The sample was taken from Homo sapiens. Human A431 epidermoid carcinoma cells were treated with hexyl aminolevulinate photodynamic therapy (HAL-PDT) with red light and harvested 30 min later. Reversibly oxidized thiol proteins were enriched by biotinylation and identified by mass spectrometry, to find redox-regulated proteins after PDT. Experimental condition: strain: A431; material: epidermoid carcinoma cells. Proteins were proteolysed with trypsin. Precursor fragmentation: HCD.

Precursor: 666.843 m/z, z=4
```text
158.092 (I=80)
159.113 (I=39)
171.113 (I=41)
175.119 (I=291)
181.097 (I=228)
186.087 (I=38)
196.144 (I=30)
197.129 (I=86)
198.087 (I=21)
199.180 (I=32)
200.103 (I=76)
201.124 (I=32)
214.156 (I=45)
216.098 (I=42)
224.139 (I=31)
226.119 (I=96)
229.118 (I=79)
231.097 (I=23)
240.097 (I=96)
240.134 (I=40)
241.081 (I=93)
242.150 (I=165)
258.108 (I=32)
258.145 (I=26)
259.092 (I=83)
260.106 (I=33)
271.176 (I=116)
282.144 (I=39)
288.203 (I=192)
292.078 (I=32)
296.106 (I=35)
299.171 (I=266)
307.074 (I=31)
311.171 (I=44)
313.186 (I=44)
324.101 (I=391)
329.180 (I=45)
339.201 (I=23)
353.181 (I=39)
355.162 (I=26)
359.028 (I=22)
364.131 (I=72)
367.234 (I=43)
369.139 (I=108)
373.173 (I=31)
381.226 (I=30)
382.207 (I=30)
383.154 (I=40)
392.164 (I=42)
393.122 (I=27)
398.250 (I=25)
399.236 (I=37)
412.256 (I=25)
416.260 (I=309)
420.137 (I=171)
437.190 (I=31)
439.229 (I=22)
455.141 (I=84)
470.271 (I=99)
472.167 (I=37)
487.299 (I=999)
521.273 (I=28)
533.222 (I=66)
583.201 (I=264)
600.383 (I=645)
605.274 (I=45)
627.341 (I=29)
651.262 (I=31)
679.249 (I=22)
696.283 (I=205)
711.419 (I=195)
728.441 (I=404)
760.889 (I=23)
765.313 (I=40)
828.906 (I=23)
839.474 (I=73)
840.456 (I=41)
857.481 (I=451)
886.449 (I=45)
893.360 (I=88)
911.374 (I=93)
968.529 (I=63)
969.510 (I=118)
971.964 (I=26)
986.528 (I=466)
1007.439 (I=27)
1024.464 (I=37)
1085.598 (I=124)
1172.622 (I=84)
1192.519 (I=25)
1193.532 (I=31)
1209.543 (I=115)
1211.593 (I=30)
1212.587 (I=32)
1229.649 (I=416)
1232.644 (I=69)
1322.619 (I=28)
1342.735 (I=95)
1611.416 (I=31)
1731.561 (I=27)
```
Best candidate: YC[+57.0215]MQLSQIQGLIGSVEEQLAQLR [0.99]
PTMs: carbamidomethylation on C2 | Formula: C114H190N32O37S2 | Backbone bonds with an ion: 19 of 22 | From protein: Keratin, type I cytoskeletal 16 (KRT16, P08779) | Neutral mass: 2663.343 Da
Ions assigned: 175.12 is y1, 288.20 is y2, 416.26 is y3, 487.30 is y4, 600.38 is y5, 728.44 is y6, 857.48 is y7, 986.53 is y8, 1085.60 is y9, 1172.62 is y10, 1229.65 is y11, 1342.74 is y12, 324.10 is b2, 455.14 is b3, 583.20 is b4, 696.28 is b5, 911.37 is b7, 1024.46 is b8, 1209.54 is b10, 1322.62 is b11, 158.09 is y1-NH3, 271.18 is y2-NH3, 398.25 is y3-H2O, 399.24 is y3-NH3, 470.27 is y4-NH3, 711.42 is y6-NH3, 839.47 is y7-H2O, 840.46 is y7-NH3, 765.31 is b6-H2O, 893.36 is b7-H2O, 1007.44 is b8-NH3, 1192.52 is b10-NH3, 296.11 is a2, 171.11 is internal GL, 186.09 is internal QG, 198.09 is internal SQ-H2O, 200.10 is internal AQ, 201.12 is internal LS, 214.16 is internal QL-CO, 216.10 is internal SQ, 229.12 is internal VE, 231.10 is internal EE-CO, 240.10 is internal EQ-H2O, 240.13 is internal IGS-H2O, 241.08 is internal EE-H2O, 242.15 is internal QL, 258.11 is internal EQ, 258.15 is internal IGS, 259.09 is internal EE, 260.11 is internal MQ, 292.08 is internal C[+57.0215]M, 299.17 is internal IQG, 311.17 is internal QLS-H2O, 313.19 is internal QLA, 329.18 is internal QLS, 373.17 is internal GSVE, 412.26 is internal IQGL, 420.14 is internal C[+57.0215]MQ, 533.22 is internal C[+57.0215]MQL, 1193.53 is b10-NH3 M+1